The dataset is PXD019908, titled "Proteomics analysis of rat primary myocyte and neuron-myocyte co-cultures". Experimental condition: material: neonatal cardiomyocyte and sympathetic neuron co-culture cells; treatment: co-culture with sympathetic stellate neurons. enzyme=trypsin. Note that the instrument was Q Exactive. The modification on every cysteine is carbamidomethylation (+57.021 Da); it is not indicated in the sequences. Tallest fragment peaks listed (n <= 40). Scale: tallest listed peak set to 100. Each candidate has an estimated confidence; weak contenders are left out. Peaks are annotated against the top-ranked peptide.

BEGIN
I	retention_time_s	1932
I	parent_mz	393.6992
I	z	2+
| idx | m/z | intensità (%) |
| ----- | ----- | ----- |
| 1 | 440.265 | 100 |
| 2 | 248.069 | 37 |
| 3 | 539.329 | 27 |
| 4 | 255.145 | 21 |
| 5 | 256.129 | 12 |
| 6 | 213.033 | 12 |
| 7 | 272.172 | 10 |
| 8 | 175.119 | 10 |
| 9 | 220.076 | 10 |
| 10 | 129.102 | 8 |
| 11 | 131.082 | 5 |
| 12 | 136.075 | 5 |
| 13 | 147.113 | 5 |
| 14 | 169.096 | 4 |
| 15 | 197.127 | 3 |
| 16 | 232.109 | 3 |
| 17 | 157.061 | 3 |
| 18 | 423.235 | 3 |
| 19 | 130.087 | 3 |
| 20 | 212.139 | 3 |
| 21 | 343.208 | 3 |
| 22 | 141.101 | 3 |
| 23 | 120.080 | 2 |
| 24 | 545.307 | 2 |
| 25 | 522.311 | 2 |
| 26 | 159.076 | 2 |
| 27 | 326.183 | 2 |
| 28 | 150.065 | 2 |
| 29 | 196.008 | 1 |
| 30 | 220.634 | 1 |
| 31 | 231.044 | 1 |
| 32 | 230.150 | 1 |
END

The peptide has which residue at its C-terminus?
Arginine, i.e. R.

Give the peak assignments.
175.119 → y1+
272.172 → y2+
343.208 → y3+
440.265 → y4+
220.634 → y4++
539.329 → y5+
248.069 → b2+
255.145 → y2-NH3+
326.183 → y3-NH3+
423.235 → y4-NH3+
220.076 → a2+
141.101 → internal-PA-CO
169.096 → internal-PA
197.127 → internal-VP

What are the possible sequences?
SCVPAPR (high, 99%)

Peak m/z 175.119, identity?
Peak m/z 175.119 -> y1+: the last residue (R), charge 1+.

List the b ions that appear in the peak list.
b2.

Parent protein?
Sorbin and SH3 domain containing 2 (Sorbs2, A0ABK0LBD9), residues 360 to 366.